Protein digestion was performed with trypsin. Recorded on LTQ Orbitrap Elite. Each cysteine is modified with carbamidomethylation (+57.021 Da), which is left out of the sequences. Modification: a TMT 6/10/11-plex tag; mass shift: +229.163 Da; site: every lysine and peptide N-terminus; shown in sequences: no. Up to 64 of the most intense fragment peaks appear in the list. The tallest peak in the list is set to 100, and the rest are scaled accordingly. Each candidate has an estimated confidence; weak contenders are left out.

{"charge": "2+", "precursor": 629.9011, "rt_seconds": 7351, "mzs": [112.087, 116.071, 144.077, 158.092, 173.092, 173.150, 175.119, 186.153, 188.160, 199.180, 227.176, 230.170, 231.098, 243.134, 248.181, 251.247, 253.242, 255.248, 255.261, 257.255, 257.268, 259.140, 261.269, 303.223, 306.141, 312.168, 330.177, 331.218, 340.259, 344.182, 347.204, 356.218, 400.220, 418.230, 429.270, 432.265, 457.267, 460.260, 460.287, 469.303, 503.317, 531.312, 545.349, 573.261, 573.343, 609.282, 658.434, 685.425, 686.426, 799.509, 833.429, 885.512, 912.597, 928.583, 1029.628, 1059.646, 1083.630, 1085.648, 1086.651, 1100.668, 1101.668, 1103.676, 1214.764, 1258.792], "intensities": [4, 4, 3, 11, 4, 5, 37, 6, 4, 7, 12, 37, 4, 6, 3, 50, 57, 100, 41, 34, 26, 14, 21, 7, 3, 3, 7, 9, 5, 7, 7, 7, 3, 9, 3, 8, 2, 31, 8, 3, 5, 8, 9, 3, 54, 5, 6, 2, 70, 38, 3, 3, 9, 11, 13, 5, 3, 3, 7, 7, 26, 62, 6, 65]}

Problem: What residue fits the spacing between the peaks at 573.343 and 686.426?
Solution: The interval measures 113.083 and matches leucine or isoleucine (L/I), residue mass 113.084.

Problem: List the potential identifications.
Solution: TEIIILATR
Chance of being right: 99%

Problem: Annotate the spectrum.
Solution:
y1	175.12
y3	347.20
y4	460.29
y8	928.58
b1	331.22
b2	460.26
b3	573.34
b4	686.43
b5	799.51
b6	912.60
y1-NH3	158.09
y2-NH3	259.14
y3-NH3	330.18
a1	303.22
a2	432.27
a3	545.35
a4	658.43
precursor	1258.79
int. III	340.26
int. EII	356.22
int. EIII	469.30
R-NH3 immonium	112.09
cleaved tag	230.17

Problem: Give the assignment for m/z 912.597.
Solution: m/z 912.597 is b6: the first 6 residues (TEIIIL), charge 1+.

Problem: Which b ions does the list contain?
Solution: b1, b2, b3, b4, b5 and b6.

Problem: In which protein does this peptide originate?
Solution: DNA-(apurinic or apyrimidinic site) lyase (A0A3Q2DY75), residues 46 to 54.

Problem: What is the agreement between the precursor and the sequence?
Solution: The m/z should be 629.9002 in theory, so the error is +1.4 ppm.